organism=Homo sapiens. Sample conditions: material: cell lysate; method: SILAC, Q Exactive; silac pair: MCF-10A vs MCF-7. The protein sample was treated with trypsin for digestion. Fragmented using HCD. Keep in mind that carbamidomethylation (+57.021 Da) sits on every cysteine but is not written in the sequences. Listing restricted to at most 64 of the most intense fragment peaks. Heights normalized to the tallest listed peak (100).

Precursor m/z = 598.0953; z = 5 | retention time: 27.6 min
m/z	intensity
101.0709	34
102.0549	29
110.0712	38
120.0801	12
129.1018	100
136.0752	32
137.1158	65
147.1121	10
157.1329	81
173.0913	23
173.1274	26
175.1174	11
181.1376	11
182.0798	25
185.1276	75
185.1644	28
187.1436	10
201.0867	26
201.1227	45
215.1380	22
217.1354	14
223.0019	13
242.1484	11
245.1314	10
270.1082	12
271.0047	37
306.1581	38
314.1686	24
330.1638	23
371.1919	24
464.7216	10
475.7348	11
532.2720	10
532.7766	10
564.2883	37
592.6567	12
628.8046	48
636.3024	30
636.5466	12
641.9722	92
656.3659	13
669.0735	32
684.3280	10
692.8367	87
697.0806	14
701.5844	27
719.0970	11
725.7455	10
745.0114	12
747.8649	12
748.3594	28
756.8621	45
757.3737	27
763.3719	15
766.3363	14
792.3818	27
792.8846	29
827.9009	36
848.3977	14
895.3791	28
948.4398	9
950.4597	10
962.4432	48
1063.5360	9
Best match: LAELQAKHGDPGDAAQQEAKHREAEMR
Assignment confidence: firm, 99%
Elemental formula: C123H200N42O43S | Calculated mass: 2985.4475 Da | Mass error: -2.5 ppm | Share of listed intensity explained: 56% | Order not fixed by the main ion series: L1-A2, L4-K7, H8-D10, P11-D13, A19-K20, H21-E25
Fragment annotation: y17^3 (641.9722); y11^2 (692.8367); a2 (157.1329); b2 (185.1276); y10^2 (628.8046); y17^2 (962.4432); y12^2 (756.8621); imm(H) (110.0712); y2 (306.1581); y9^2 (564.2883); y14^2 (827.9009); imm(Q) (101.0709); imm(E) (102.0549); b16-H2O^2 (792.8846); y12-NH3^2 (748.3594); y13^2 (792.3818); internal AE (201.0867); internal ELQ (371.1919); b3 (314.1686); internal AE-CO (173.0913); y12-H2O^2 (747.8649); internal GDP (270.1082); y20^3 (745.0114); y1 (175.1174); internal LQ (242.1484); y7^2 (464.7216); y11-NH3^2 (684.3280); b10^2 M+1 (532.7766); b10^2 (532.2720); b10 (1063.5360)